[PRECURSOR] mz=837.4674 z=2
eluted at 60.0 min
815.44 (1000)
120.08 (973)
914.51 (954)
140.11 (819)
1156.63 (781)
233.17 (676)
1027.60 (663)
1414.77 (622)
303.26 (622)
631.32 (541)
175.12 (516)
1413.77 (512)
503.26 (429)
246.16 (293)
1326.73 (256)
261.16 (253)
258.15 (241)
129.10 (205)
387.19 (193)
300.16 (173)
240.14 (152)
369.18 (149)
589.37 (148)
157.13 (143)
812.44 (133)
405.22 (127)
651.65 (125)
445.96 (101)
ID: FLSGLELVK[Propionyl]QGAEAR (high, 90%)
Modified residues: propionylation on K9; Chemical formula: C75H124N20O23; Theoretical neutral mass: 1672.9148 Da; Intensity explained: 79%; Bonds covered: 11 of 14; Residues whose order the peaks leave open: F1-L2, G11-E13
Marked peaks: F immonium (120.08) | y1 (175.12) | a2 (233.17) | internal-LSG-18 (240.14) | y2 (246.16) | internal-LSG (258.15) | b2 (261.16) | internal-GLE (300.16) | internal-SGLE (387.19) | b4 (405.22) | y5 (503.26) | y6 (631.32) | y7 (815.44) | y8 (914.51) | y9 (1027.60) | y10 (1156.63) | y12 (1326.73) | y13 (1413.77) | y13 isotope (1414.77)

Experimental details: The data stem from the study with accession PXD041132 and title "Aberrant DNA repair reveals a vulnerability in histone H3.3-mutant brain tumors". Sampled organism(s): Homo sapiens. Recorded for this sample: run type: blank. Protease for the digest: trypsin. Spectra were recorded on Q Exactive HF using HCD fragmentation.